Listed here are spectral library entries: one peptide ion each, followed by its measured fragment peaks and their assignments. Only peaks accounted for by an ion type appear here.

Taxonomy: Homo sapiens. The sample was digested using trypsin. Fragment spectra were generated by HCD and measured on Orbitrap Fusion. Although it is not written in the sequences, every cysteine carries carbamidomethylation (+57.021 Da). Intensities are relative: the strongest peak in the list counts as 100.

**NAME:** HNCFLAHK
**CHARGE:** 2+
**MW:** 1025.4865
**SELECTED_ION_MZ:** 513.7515
   mass/charge    Abundance %     assignment
--------------------------------------------
       120.081              9     immonium F
       129.102             12         y1-H2O
       130.086             10         y1-NH3
       147.112             20             y1
       181.109              7 internal AH-CO
       209.103              9    internal AH
       235.080              7         b2-NH3
       252.109             61             b2
       266.160             22         y2-H2O
       275.081              8    internal NC
       284.171             61             y2
       355.208             18             y3
       422.147             29   internal NCF
       440.703              7           b7++
       504.745              8        p-H2O++
       505.242              8        p-NH3++
       535.231             11  internal NCFL
       542.184              8         b4-NH3
       559.210             27             b4
       644.300             24             a5
       672.289             32             b5
       715.337             35             a6
       743.329            100             b6
       775.399             20             y6
       872.414              9         y7-NH3
       889.430             50             y7
Conf.: 0.99

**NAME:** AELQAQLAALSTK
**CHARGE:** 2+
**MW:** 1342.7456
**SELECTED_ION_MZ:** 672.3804
   mass/charge    Abundance %     assignment
--------------------------------------------
       129.102              3         y1-H2O
       147.113              5             y1
       173.092             32             a2
       201.087             45             b2
       242.149             25    internal LQ
       248.159              5             y2
       313.186              8   internal LQA
       314.170             12             b3
       335.194             25             y3
       384.224              6  internal AQLA
       424.220              7         b4-H2O
       448.277             20             y4
       495.249              5         b5-H2O
       506.788              8      y10-H2O++
       519.315             25             y5
       590.351             40             y6
       703.432             38             y7
       814.474             25         y8-NH3
       831.501             28             y8
       902.532            100             y9
      1013.563             16        y10-NH3
      1030.589             30            y10
      1143.686             23            y11
Conf.: 0.99